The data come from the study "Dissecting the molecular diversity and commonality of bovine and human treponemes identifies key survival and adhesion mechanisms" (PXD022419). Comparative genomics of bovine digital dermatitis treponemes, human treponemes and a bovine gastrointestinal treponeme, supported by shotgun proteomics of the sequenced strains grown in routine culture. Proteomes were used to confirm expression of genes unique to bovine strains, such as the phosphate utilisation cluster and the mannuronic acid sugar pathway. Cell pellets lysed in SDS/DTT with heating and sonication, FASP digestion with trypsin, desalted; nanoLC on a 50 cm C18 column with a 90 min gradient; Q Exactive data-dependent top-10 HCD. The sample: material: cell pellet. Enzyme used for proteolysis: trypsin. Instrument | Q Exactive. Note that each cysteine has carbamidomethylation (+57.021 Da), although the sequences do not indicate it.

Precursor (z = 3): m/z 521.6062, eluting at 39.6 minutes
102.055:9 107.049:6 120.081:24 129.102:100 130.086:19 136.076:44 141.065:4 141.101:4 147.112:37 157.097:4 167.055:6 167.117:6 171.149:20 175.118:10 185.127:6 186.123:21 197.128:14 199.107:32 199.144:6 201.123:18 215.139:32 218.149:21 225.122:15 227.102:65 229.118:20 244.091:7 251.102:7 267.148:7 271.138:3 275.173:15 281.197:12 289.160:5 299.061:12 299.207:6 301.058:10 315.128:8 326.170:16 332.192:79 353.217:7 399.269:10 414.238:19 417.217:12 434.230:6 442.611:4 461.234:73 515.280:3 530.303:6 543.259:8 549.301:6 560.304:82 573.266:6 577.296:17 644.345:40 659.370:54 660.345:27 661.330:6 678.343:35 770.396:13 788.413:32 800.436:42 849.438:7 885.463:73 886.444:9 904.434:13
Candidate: GKLDYTPEVVEGGAK
How sure: confident
Modified residues: none; Molecular formula: C69H111N17O24; Mass error: -1.3 ppm; Explained intensity: 73%; Measured neutral mass: 1561.797 Da; Order not shown by the fragments: G1-K2
Fragment ions: imm E at 102.055 | y1-H2O at 129.102 | y1-NH3 at 130.086 | imm Y at 136.076 | b3-H2O(2+) at 141.101 | y1 at 147.112 | int. VV-CO at 171.149 | b2 at 186.123 | b4-NH3(2+) at 199.107 | int. VV at 199.144 | y2-NH3 at 201.123 | y2 at 218.149 | int. PE at 227.102 | int. LD at 229.118 | int. EGG at 244.091 | y3 at 275.173 | b3-H2O at 281.197 | b3 at 299.207 | int. EGGA at 315.128 | int. PEV at 326.170 | y4 at 332.192 | b4 at 414.238 | y9-H2O(2+) at 434.230 | y5 at 461.234 | a5 at 549.301 | y6 at 560.304 | b5 at 577.296 | y7 at 659.370 | b6 at 678.343 | y8-H2O at 770.396 | y8 at 788.413 | y9 at 885.463 | b8 at 904.434
Looks chimeric with: ELGVNLQNR (2+), giving y1 at 175.118 | y2 at 289.160 | y3 at 417.217 | y4 at 530.303 | y5 at 644.345 | y7 at 800.436